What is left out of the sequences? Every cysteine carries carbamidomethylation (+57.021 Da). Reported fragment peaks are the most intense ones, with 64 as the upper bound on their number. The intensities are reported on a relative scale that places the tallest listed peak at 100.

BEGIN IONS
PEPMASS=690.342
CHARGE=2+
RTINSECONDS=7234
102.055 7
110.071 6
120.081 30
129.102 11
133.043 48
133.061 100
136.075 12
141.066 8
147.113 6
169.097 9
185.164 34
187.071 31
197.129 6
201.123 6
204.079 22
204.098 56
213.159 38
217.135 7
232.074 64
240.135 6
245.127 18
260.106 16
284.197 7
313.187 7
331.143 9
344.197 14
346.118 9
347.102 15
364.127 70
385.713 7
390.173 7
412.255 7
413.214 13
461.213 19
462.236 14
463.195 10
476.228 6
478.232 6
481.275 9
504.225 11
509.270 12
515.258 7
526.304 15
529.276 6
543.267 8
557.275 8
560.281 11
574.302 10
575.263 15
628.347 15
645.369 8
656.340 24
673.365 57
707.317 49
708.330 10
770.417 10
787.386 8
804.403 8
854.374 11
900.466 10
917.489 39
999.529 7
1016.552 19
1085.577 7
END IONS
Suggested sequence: VLAGANFPFVCAN, 0.99
Mods: only the fixed ones | Theoretical neutral mass: 1378.6704 Da | Intensity explained: 79% | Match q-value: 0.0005 | Stretches of unproven order: V1-L2, G4-A5
Fragment assignments: y(1) = 133.061 | y(3) = 364.127 | int(CA) = 232.074 | b(7) = 673.365 | y(2) = 204.098 | y(6) = 707.317 | immonium C(cam) = 133.043 | b(9) = 917.489 | b(2) = 213.159 | a(2) = 185.164 | y(2)-NH3 = 187.071 | immonium F = 120.081 | b(7)-NH3 = 656.340 | int(CA-CO) = 204.079 | b(10) = 1016.552 | int(FP) = 245.127 | int(VC) = 260.106 | b(6) = 526.304 | int(PFVCA) = 575.263 | y(3)-NH3 = 347.102 | int(PFV) = 344.197 | b(6)-NH3 = 509.270 | int(PFVC) = 504.225 | y(7) = 854.374 | b(9)-NH3 = 900.466 | y(4) = 463.195 | b(8) = 770.417 | y(3)-H2O = 346.118 | int(VCA) = 331.143 | a(7) = 645.369 | int(GANF) = 390.173 | b(3) = 284.197 | int(FP-CO) = 217.135 | b(5) = 412.255 | b(10)-NH3 = 999.529 | int(LAGA) = 313.187

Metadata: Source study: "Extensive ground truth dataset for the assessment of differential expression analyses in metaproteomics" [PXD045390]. The protease here was trypsin. MS2 spectra: HCD, acquired on Orbitrap Exploris 480.